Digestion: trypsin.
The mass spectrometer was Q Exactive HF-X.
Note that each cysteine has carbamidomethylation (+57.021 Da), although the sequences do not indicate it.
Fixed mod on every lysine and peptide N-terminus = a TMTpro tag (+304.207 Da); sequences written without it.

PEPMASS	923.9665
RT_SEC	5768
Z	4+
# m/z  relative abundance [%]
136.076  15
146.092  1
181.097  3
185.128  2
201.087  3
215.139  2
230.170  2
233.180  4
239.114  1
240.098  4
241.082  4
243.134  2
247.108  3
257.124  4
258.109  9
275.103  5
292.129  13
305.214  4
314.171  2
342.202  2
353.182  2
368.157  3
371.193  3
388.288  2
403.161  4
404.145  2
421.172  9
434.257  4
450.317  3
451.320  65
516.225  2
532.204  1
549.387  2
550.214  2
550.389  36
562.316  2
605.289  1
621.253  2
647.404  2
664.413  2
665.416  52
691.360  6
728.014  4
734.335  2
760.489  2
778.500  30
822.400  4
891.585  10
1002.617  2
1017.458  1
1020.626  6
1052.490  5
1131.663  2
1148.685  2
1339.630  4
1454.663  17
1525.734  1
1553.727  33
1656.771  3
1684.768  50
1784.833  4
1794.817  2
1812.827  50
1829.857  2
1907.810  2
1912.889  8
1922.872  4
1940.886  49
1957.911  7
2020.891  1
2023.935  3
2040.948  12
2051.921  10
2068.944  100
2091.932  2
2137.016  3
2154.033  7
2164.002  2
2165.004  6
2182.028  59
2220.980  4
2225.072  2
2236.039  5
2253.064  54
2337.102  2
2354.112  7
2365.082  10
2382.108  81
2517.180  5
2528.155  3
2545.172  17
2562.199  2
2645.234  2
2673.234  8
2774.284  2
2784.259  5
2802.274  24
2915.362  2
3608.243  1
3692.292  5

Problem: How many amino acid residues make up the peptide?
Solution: A total of 25 residues.

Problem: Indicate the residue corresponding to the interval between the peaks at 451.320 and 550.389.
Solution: A gap of 99.069 fits valine (V), residue mass 99.068.

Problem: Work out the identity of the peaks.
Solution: 451.320 -> y1 +K, 550.389 -> y2 +V, 665.416 -> y3 +D, 778.500 -> y4 +L, 891.585 -> y5 +L, 1020.626 -> y6 +E, 1148.685 -> y7 +Q, 434.257 -> b1 +E, 562.316 -> b2 +Q, 691.360 -> b3 +E, 822.400 -> b4 +M, 1052.490 -> b6 +TE, 1339.630 -> b8 +MR, 1454.663 -> b9 +D, 1553.727 -> b10 +V, 1684.768 -> b11 +M, 1812.827 -> b12 +Q, 1940.886 -> b13 +Q, 2068.944 -> b14 +Q, 2182.028 -> b15 +L, 2253.064 -> b16 +A, 2382.108 -> b17 +E, 2545.172 -> b18 +Y, 2673.234 -> b19 +Q, 2802.274 -> b20 +E, 2915.362 -> b21 +L, 647.404 -> y3-H2O, 760.489 -> y4-H2O, 1002.617 -> y6-H2O, 1131.663 -> y7-NH3, 1794.817 -> b12-H2O, 1922.872 -> b13-H2O, 2051.921 -> b14-NH3, 2164.002 -> b15-H2O, 2165.004 -> b15-NH3, 2236.039 -> b16-NH3, 2365.082 -> b17-NH3, 2528.155 -> b18-NH3, 2784.259 -> b20-H2O, 1525.734 -> a10, 1656.771 -> a11, 1784.833 -> a12, 1912.889 -> a13, 2040.948 -> a14, 2154.033 -> a15, 2225.072 -> a16, 2354.112 -> a17, 2517.180 -> a18, 2645.234 -> a19, 2774.284 -> a20, 185.128 -> internal LA, 201.087 -> internal AE, 215.139 -> internal EL-CO, 240.098 -> internal QE-H2O, 243.134 -> internal EL, 257.124 -> internal QQ, 258.109 -> internal QE, 292.129 -> internal YQ, 314.171 -> internal LAE, 342.202 -> internal LLD, 353.182 -> internal QEL-H2O, 371.193 -> internal QEL, 403.161 -> internal EYQ-H2O, 421.172 -> internal EYQ, 516.225 -> internal MQQQ, 550.214 -> internal EYQE, 136.076 -> Y immonium, 305.214 -> tag ion

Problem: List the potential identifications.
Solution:
1. EQEMTEMRDVMQQQLAEYQELLDVK, 99%

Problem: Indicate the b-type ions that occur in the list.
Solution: b1, b2, b3, b4, b6, b8, b9, b10, b11, b12, b13, b14, b15, b16, b17, b18, b19, b20 and b21.

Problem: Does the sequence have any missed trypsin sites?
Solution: 1 skipped, after R8.

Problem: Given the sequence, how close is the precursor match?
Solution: -0.6 ppm, based on a calculated m/z of 923.9671.